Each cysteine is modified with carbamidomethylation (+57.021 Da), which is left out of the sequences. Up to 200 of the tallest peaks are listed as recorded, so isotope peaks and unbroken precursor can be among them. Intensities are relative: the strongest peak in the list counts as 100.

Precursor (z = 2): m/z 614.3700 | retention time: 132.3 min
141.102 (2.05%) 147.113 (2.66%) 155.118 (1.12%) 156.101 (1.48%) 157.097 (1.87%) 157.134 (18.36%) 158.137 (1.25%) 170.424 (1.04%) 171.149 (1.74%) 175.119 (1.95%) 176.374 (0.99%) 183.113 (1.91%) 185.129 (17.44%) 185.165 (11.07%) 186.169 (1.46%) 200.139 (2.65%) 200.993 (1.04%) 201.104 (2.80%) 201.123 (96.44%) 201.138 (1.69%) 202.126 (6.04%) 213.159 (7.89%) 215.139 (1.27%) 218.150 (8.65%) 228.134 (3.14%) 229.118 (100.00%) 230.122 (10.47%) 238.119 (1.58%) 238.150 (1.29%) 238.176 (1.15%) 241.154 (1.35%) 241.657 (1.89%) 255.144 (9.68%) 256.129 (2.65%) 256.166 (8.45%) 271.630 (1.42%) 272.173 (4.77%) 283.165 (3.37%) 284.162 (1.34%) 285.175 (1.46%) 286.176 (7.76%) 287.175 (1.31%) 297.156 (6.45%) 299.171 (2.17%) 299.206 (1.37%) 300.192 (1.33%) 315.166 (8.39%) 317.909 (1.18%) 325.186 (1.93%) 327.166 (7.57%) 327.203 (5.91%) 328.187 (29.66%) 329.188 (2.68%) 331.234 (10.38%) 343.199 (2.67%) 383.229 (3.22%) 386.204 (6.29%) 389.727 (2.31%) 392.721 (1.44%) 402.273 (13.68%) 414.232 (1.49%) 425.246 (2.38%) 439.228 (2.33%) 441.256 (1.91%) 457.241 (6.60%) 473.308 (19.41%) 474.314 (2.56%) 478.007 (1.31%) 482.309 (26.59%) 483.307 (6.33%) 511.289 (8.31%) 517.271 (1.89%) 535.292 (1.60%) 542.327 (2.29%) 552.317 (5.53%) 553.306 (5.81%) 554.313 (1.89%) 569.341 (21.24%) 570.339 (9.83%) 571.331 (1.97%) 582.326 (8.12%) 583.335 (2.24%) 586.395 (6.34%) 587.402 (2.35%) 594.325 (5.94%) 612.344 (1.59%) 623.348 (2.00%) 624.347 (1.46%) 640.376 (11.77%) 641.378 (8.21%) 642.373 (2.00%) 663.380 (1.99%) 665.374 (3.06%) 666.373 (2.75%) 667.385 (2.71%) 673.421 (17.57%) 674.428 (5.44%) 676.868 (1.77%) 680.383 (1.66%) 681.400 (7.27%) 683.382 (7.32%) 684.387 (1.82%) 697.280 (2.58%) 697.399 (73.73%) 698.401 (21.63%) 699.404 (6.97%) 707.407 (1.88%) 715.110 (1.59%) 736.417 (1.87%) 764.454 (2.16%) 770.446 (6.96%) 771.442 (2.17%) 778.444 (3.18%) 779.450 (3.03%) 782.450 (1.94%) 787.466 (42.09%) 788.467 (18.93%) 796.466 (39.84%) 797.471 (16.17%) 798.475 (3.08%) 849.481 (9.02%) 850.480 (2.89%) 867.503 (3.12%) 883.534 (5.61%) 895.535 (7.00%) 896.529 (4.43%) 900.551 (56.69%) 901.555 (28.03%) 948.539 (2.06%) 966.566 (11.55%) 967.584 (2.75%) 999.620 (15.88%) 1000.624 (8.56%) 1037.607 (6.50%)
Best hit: DLVLNSIAALAK (secure)
Modifications: none
Molecular formula: C55H98N14O17
Calculated monoisotopic mass: 1226.7234 Da
Measured neutral mass: 1226.725 Da
Order not fixed by the main ion series: D1-L2
Labelled peaks:
  147.11 y1
  157.13 internal IA-28
  158.14 internal IA-28 13C
  185.13 internal IA
  185.17 internal LV-28
  186.17 internal LV-28 13C
  200.14 y2-18
  201.12 a2
  202.13 a2 13C
  213.16 internal LV
  218.15 y2
  228.13 internal LN
  229.12 b2
  230.12 b2 13C
  256.17 internal IAA
  297.16 internal LNS-18
  300.19 a3
  315.17 internal LNS
  327.20 internal VLN
  328.19 b3
  329.19 b3 13C
  331.23 y3
  343.20 internal SIAA
  386.20 internal NSIA
  402.27 y4
  414.23 internal VLNS
  473.31 y5
  474.31 y5 13C
  586.40 y6
  587.40 y6 13C
  673.42 y7
  674.43 y7 13C
  770.45 y8-17
  787.47 y8
  788.47 y8 13C
  900.55 y9
  901.56 y9 13C
  999.62 y10
  1000.62 y10 13C

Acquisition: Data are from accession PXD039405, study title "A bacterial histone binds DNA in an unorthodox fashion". Protease for the digest: trypsin. Fragmentation was carried out by HCD.